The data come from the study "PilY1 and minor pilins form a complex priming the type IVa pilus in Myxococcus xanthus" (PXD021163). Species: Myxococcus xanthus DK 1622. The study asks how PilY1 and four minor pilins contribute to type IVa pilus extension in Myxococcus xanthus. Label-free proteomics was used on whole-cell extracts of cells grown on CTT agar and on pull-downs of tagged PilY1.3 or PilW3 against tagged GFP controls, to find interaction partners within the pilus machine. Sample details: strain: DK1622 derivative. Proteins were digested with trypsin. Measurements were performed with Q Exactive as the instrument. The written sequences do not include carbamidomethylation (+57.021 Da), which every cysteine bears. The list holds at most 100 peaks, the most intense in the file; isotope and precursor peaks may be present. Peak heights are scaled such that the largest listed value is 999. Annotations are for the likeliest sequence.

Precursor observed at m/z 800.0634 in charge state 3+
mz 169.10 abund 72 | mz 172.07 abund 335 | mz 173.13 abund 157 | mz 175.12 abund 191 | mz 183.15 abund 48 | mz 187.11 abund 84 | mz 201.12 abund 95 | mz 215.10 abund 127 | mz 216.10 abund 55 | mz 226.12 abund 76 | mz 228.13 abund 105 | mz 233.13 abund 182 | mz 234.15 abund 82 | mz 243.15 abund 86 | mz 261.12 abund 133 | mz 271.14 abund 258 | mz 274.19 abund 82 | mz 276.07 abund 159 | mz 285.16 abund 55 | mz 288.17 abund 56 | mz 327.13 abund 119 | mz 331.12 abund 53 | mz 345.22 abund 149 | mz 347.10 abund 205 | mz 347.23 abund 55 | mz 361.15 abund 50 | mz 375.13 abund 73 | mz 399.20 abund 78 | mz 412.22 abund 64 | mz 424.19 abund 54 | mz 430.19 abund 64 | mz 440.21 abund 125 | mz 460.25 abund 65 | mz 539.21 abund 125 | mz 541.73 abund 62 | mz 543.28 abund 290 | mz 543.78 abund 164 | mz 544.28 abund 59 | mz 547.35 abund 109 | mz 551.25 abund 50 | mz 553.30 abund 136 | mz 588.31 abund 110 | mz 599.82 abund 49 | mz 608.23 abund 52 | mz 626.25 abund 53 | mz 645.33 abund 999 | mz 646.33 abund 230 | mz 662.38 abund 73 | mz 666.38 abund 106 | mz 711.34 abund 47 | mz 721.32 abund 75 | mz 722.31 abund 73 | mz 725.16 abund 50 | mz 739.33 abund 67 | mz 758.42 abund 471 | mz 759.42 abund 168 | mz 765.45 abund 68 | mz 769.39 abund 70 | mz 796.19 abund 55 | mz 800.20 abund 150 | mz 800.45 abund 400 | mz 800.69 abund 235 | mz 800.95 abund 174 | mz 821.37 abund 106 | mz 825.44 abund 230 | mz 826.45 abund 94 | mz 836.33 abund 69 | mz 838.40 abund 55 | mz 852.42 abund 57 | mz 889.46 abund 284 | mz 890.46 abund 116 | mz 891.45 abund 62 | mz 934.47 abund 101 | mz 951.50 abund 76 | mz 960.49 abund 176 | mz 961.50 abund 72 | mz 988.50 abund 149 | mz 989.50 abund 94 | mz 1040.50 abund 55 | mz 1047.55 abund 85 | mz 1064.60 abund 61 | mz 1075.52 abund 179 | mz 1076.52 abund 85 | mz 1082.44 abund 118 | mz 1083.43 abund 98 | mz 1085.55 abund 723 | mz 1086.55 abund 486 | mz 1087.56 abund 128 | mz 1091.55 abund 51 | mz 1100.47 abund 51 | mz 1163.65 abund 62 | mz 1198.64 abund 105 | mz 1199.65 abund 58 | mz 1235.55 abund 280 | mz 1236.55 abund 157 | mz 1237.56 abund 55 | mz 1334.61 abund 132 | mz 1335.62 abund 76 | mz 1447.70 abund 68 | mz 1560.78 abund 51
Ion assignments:
175.12 → y1
274.19 → y2
345.22 → y3
460.25 → y4
588.31 → y5
645.33 → y6
758.42 → y7
889.46 → y8
960.49 → y9
1075.52 → y10
1235.55 → y11
1334.61 → y12
1447.70 → y13
1560.78 → y14
172.07 → b2
271.14 → b3
399.20 → b4
838.40 → b8
951.50 → b9
821.37 → b8-17
934.47 → b9-17
1047.55 → b10-17
243.15 → a3
226.12 → int QP
228.13 → int VQ
276.07 → int CD
327.13 → int PDN
347.10 → int CDA
375.13 → int VCD
440.21 → int VQPD
553.30 → int PDNIL
666.38 → int PDNILL
646.33 → y6 M+1
759.42 → y7 M+1
890.46 → y8 M+1
961.50 → y9 M+1
1076.52 → y10 M+1
1236.55 → y11 M+1
1237.56 → y11 M+2
1335.62 → y12 M+1
Top hit: GNVQPDNILLVCDAMIGQDAVR - secure
Formula: C100H168N30O34S2 | Monoisotopic mass: 2397.1781 Da | Precursor error: -4.0 ppm | Intensity explained: 49% | Bonds covered: 17 of 21 | Taxon: Myxococcus xanthus | Neutral mass: 2397.168 Da | Order not shown by the fragments: G1-N2, P5-I8